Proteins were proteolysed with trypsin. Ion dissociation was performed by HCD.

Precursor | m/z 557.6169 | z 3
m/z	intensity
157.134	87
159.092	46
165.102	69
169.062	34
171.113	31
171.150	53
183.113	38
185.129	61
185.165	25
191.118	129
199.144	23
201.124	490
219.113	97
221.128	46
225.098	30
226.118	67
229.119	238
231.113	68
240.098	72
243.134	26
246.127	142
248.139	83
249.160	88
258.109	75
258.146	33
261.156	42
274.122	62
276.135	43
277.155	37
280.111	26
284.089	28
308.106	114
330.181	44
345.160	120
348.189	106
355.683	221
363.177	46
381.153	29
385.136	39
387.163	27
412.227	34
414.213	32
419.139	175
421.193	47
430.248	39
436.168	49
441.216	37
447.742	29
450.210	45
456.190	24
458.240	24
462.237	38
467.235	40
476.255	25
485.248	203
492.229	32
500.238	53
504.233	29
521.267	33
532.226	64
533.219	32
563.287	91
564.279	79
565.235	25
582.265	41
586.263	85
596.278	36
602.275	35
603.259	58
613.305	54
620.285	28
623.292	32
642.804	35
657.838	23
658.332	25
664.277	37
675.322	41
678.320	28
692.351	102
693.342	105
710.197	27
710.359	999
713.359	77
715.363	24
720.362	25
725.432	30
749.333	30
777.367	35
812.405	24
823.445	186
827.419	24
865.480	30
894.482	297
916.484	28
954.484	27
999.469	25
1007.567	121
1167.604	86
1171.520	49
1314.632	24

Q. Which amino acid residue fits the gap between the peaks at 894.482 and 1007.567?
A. Observed difference: 113.085. Matching residue: leucine or isoleucine (L/I). Residue mass: 113.084.

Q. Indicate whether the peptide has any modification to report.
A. Yes, the peptide is modified: carbamidomethylation on C5.

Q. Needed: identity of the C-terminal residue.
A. K = lysine.

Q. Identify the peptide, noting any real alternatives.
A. VEQFC(cam)IALPQHSNK (99%)

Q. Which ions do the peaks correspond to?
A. 710.359 y6, 201.124 a2, 894.482 y8, 229.119 b2, 355.683 y6^2+, 485.248 y4, 823.445 y7, 246.127 C(cam)I-28 internal, 1007.567 y9, 345.160 C(cam)IA internal, 308.106 FC(cam) internal, 348.189 y3, 692.351 y6-18, 157.134 IA-28 internal, 1167.604 y10, 248.139 QF-28 internal, 713.359 y12-17^2+, 258.109 EQ internal, 240.098 EQ-18 internal, 226.118 PQ internal, 274.122 C(cam)I internal, 185.129 IA internal, 613.305 y5, 436.168 QFC(cam) internal, 421.193 FC(cam)I internal, 363.177 PQH internal, 450.210 PQHS internal, 330.181 y3-18, 276.135 QF internal, 261.156 y2, 467.235 y4-18, 664.277 b5, 596.278 y5-17, 777.367 b6, 412.227 y7^2+, 492.229 FC(cam)IA internal, 225.098 HS internal, 447.742 y8^2+, 280.111 FC(cam)-28 internal, 657.838 y11^2+

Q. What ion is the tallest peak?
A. m/z 710.359 represents y6, namely the last 6 residues (PQHSNK), charge 1+.

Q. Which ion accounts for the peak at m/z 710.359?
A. The peak at m/z 710.359 is assigned to y6, which represents the last 6 residues (PQHSNK), charge 1+.

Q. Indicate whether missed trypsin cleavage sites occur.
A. None were missed.

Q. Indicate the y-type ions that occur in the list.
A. y2, y3, y4, y5, y6, y7, y8, y9, y10 and y11.